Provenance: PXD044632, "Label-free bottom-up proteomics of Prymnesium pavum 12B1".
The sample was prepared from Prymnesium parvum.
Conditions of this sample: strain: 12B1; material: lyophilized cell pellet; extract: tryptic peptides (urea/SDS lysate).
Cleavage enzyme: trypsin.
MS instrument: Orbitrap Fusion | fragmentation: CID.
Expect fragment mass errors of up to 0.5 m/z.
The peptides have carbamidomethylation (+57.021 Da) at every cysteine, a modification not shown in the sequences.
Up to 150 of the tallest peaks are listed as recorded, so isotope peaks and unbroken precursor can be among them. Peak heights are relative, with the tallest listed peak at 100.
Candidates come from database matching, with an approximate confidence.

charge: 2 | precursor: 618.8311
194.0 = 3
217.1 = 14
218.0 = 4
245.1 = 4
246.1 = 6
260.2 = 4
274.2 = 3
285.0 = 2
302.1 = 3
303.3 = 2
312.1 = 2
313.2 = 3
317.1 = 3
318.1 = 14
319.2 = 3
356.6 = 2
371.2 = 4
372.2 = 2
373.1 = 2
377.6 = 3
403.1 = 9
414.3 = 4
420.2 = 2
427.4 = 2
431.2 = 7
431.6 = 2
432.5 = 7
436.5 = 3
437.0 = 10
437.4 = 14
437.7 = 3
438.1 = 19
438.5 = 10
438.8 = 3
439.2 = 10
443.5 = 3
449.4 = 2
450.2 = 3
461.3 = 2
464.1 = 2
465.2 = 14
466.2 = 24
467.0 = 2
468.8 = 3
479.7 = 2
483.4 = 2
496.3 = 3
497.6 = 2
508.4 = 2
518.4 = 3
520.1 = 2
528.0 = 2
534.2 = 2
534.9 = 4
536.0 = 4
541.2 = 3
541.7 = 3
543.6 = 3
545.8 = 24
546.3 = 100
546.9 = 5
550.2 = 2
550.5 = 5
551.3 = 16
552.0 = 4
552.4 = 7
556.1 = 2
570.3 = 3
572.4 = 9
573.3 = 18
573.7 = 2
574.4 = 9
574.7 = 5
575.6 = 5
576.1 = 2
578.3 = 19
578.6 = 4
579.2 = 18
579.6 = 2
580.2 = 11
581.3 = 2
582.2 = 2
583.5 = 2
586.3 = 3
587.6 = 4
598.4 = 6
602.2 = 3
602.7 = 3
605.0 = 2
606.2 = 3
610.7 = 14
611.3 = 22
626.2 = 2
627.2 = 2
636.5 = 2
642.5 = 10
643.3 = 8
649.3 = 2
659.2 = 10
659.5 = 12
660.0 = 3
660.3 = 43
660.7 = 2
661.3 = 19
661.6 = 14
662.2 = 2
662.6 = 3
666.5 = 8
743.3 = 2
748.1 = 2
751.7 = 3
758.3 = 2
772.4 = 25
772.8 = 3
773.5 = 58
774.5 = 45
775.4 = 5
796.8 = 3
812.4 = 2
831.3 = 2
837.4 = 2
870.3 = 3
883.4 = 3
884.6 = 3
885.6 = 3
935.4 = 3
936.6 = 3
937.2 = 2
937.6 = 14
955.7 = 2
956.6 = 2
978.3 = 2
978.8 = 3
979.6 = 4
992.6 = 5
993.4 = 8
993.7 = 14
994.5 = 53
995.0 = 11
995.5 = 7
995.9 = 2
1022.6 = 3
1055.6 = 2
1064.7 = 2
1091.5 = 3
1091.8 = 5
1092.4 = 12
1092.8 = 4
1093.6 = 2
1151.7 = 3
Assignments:
260.2,y2+ +LK
317.1,y3+ +G
572.4,y6+ +PSA
659.5,y7+ +S
772.4,y8+ +L
992.6,y10+ +GY
245.1,b2+ +FP
302.1,b3+ +G
465.2,b4+ +Y
578.3,b5+ +L
371.2,y4-NH3+
217.1,a2+
274.2,a3+
Best candidate: FPGYLSPSAGLK
Probability: 90%
Alternative assignments: n/a
Mods: none
Formula: C59H89N13O16
Monoisotopic mass: 1235.6550 Da
Precursor error: -6.0 ppm
Backbone bonds with an ion: 7 of 11
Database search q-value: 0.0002
Measured neutral mass: 1235.648 Da